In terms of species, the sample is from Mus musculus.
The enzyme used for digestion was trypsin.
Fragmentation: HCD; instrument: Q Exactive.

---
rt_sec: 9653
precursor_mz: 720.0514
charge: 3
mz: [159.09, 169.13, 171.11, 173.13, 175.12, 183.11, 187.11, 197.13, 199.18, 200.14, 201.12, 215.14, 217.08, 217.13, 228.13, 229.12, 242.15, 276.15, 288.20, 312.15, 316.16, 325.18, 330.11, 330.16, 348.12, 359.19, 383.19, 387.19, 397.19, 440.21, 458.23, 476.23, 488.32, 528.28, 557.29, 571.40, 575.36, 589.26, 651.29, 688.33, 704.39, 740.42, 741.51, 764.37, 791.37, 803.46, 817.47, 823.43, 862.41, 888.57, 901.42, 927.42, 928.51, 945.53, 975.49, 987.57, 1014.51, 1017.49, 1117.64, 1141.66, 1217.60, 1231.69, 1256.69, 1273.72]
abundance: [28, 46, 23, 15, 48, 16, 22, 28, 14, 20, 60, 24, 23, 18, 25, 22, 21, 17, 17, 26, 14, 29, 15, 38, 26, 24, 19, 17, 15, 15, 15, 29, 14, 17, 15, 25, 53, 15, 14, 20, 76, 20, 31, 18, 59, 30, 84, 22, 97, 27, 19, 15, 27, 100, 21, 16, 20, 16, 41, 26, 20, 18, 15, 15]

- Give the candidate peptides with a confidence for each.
  * MSELQVTLDPVQLESSLLR (99%)

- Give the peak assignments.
  175.12 y1; 288.20 y2; 488.32 y4; 704.39 y6; 817.47 y7; 945.53 y8; 1141.66 y10; 1256.69 y11; 348.12 b3; 589.26 b5; 688.33 b6; 1017.49 b9; 928.51 y8-NH3; 330.11 b3-H2O; 325.18 int(PVQ); 330.16 int(SEL); 440.21 int(DPVQ); 458.23 int(SELQ)

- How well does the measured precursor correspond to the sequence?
  Theoretical m/z 720.0523; mass error -1.3 ppm.